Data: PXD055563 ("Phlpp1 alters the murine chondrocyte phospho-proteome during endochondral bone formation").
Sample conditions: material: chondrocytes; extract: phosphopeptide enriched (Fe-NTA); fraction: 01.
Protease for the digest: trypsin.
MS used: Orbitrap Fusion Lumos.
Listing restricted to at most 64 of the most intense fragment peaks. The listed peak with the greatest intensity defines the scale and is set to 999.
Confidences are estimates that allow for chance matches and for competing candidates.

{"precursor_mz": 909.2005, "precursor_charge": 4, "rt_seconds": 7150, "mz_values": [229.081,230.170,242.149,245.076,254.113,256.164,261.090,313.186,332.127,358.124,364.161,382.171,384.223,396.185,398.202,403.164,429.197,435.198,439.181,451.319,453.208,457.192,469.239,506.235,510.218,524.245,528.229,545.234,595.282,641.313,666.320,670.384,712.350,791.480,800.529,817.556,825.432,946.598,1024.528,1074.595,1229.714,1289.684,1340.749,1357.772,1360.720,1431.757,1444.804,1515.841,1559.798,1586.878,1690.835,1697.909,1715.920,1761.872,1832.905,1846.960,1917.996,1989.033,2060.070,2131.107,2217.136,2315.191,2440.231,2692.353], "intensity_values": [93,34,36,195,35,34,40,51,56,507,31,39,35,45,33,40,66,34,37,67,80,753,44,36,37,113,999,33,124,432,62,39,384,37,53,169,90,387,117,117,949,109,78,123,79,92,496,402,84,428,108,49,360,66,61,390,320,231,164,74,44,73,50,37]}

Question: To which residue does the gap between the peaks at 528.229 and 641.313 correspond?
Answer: Observed difference: 113.084. Matching residue: leucine or isoleucine (L/I). Residue mass: 113.084.

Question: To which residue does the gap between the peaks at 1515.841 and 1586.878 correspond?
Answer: The distance between the peaks is 71.037, which fits the residue mass of alanine (A), 71.037.

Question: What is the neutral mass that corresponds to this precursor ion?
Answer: That works out to 3632.773 Da: (m/z − 1.00728) × 4.

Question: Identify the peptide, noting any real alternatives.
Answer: [Acetyl]-ADEVALALQAAGS[Phospho]PSAAAAMEAASQPADEPLRK[TMTpro]
How sure: 0.90
Close rivals: [Acetyl]-ADEVALALQAAGSPS[Phospho]AAAAMEAASQPADEPLRK[TMTpro] [0.05]
Same sequence; the site is what is uncertain.

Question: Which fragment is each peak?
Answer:
m/z 229.081: b2
m/z 242.149: int(LQ)
m/z 245.076: int(DE)
m/z 256.164: int(ALA)
m/z 261.090: int(ME)
m/z 313.186: int(ALQ)
m/z 332.127: int(AME)
m/z 358.124: b3
m/z 384.223: int(ALQA)
m/z 398.202: int(PSAAA)
m/z 403.164: int(AAME)
m/z 429.197: a4
m/z 439.181: b4-H2O
m/z 451.319: y1
m/z 457.192: b4
m/z 469.239: int(PSAAAA)
m/z 510.218: b5-H2O
m/z 528.229: b5
m/z 641.313: b6
m/z 670.384: y9-H2O(2+)
m/z 712.350: b7
m/z 800.529: y4-NH3
m/z 817.556: y4
m/z 825.432: b8
m/z 946.598: y5
m/z 1024.528: b10
m/z 1229.714: y8
m/z 1340.749: y9-NH3
m/z 1357.772: y9
m/z 1444.804: y10
m/z 1515.841: y11
m/z 1586.878: y12
m/z 1697.909: y13-H2O
m/z 1715.920: y13
m/z 1846.960: y14
m/z 1917.996: y15
m/z 1989.033: y16
m/z 2060.070: y17
m/z 2131.107: y18
m/z 2315.191: y20

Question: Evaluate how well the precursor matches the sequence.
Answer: m/z (calc) = 909.2002; error = +0.3 ppm.

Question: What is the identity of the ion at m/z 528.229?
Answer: m/z 528.229 = b5; the first 5 residues (ADEVA), charge 1+.